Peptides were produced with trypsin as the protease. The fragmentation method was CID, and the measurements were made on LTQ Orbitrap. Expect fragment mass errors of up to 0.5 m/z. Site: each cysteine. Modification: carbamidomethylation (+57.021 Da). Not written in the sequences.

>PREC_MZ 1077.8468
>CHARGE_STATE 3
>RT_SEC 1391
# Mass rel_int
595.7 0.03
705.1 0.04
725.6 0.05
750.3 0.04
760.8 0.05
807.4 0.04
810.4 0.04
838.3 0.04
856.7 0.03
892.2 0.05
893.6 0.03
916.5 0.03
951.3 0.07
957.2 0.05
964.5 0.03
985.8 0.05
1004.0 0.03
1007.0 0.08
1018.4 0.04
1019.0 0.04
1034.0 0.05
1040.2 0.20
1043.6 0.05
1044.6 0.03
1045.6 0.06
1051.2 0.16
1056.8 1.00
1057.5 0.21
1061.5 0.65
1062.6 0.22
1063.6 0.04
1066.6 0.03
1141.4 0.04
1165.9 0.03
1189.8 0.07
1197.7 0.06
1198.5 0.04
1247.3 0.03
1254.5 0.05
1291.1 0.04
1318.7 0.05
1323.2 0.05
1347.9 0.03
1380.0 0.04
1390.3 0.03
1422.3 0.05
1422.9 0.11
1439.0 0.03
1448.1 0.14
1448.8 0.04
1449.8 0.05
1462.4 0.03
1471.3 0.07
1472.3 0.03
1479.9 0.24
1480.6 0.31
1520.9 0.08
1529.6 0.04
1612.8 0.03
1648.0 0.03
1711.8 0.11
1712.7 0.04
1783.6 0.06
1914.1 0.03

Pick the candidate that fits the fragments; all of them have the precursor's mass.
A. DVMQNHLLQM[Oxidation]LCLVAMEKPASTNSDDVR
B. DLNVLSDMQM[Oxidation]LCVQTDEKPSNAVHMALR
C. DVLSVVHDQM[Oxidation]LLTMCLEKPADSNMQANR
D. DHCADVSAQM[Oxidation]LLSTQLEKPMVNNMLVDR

A, peptide DVMQNHLLQM[Oxidation]LCLVAMEKPASTNSDDVR. Matched b and y fragment ions: 29 for A, 2 for B, 3 for C and 6 for D.

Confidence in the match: firm
Annotation: 838.3: b(7)+, 856.7: b(14)++, 892.2: b(15)++, 893.6: y(8)+, 964.5: y(9)+, 1061.5: y(10)+, 1189.8: y(11)+, 1197.7: y(21)++, 1318.7: y(12)+, 1422.3: b(25)++, 1449.8: y(13)+, 1479.9: b(26)++, 1612.8: b(13)+, 1711.8: b(14)+, 1712.7: b(14)+ 13C, 1914.1: b(16)+